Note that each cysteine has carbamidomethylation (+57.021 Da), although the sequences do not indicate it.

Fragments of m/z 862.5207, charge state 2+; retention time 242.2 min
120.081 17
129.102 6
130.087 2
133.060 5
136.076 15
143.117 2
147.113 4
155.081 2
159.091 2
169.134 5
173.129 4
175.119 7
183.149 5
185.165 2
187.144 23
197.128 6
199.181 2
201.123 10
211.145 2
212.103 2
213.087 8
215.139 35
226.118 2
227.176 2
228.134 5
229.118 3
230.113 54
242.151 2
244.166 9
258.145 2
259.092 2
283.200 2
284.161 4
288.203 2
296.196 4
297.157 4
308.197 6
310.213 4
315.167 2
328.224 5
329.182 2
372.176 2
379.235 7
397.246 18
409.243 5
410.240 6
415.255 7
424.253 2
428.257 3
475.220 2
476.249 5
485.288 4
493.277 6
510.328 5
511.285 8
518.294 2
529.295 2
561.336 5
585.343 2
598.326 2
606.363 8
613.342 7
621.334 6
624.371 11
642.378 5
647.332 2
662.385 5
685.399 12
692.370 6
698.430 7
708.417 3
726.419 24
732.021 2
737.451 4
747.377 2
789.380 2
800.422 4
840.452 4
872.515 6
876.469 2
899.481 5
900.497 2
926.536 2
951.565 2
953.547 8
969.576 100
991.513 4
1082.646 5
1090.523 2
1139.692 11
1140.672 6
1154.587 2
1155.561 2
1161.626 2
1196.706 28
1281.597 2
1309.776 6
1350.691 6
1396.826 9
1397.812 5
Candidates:
1. TLLSLGGLPPLTGFLPK, probability 99%
Elemental formula: C83H138N18O21; Precursor mass error: -0.9 ppm; Share of listed intensity explained: 55%; Protein match: NADH-ubiquinone oxidoreductase chain 2 (MT-ND2, P03891); Residues: 247-263; Species: Homo sapiens; Residues the ladder does not order: T1-L2, P10-L11, G13-L15
Peak assignments:
120.081 imm F
129.102 y1-H2O
130.087 y1-NH3
147.113 y1
173.129 int LS-CO
183.149 int LP-CO
187.144 a2
197.128 b2-H2O
199.181 int LL-CO
201.123 int LS
211.145 int LP
215.139 b2
227.176 int LL
228.134 int LGG
244.166 y2
258.145 int SLG
308.197 int LPP
310.213 b3-H2O
315.167 int SLGG
328.224 b3
397.246 b4-H2O
409.243 int PPLT
415.255 b4
428.257 y8-NH3^2+
485.288 y9^2+
510.328 b5-H2O
561.336 y5
624.371 b7-H2O
642.378 b7
662.385 y6
737.451 b8-H2O
872.515 y8
951.565 y9-H2O
969.576 y9
1082.646 y10
1139.692 y11
1196.706 y12
1309.776 y13
1396.826 y14

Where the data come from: The biological material was derived from Homo sapiens. Recorded for this sample: strain: OVISE; material: cultured cells; genotype: ARID1A mutant with tet-inducible wild-type ARID1A; treatment: vehicle (DMSO); time: 96 h; medium: RPMI 1640 with 10% fetal calf serum. Dissociation method: HCD.